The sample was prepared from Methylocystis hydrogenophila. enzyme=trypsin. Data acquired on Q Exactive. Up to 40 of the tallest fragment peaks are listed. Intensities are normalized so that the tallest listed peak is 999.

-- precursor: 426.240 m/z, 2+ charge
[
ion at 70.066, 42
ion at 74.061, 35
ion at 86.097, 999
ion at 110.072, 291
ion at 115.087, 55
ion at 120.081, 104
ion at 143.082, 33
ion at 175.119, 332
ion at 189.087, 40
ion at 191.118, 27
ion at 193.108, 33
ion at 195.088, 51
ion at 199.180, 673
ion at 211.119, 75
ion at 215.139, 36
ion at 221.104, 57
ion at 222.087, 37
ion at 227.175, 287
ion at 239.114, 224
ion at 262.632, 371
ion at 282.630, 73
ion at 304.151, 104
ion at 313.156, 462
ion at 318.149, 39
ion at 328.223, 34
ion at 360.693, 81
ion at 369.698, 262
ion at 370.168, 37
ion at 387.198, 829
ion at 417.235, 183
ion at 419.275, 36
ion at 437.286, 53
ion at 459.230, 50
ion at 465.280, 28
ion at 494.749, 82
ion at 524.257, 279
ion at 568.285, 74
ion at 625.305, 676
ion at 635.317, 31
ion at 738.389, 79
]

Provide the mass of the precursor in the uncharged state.
That works out to 850.465 Da: (m/z − 1.00728) × 2.

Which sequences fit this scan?
1. LLTHPDR	0.99

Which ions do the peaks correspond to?
immonium P: 70.066
immonium T: 74.061
immonium L/I: 86.097
immonium H: 110.072
y1: 175.119
a2: 199.180
int TH-CO: 211.119
int LT: 215.139
int TH-H2O: 221.104
b2: 227.175
int TH: 239.114
y4^2: 262.632
y5-H2O^2: 304.151
y5^2: 313.156
b3: 328.223
y6-H2O^2: 360.693
y6^2: 369.698
y3-NH3: 370.168
y3: 387.198
precursor-H2O^2: 417.235
a4: 437.286
b4: 465.280
y4: 524.257
y5: 625.305
y6: 738.389

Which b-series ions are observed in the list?
b2, b3 and b4.

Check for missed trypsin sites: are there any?
Missed sites: 0.